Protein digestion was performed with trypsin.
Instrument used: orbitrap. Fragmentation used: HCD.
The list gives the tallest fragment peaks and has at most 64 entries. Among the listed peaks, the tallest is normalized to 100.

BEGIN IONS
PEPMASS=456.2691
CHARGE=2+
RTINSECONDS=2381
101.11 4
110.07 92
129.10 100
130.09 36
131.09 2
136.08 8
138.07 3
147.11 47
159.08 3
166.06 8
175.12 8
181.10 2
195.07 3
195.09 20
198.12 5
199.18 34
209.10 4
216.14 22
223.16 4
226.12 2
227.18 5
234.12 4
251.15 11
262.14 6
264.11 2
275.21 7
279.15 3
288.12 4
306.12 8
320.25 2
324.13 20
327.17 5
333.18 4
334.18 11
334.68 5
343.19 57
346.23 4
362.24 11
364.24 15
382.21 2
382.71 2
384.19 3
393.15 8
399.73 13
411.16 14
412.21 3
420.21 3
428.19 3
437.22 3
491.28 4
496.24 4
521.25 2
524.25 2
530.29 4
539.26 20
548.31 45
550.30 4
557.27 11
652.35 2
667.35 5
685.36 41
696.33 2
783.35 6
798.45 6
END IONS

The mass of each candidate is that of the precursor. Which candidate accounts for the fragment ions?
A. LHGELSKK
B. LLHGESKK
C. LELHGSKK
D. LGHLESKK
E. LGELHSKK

B: LLHGESKK.

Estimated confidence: 99%
Marked peaks: y1 (147.11); y2 (275.21); y3 (362.24); y4 (491.28); y5 (548.31); y6 (685.36); y6++ (343.19); y7 (798.45); y7++ (399.73); b2 (227.18); b3 (364.24); b5 (550.30); y1-H2O (129.10); y1-NH3 (130.09); y6-H2O (667.35); y6-H2O++ (334.18); b3-H2O (346.23); a2 (199.18); int(HG) (195.09); int(SK-H2O) (198.12); int(SK) (216.14); int(LH-CO) (223.16); int(LH) (251.15); int(HGE-H2O) (306.12); int(HGE) (324.13); int(HGES) (411.16); int(LHGE) (437.22); K immonium (101.11); H immonium (110.07)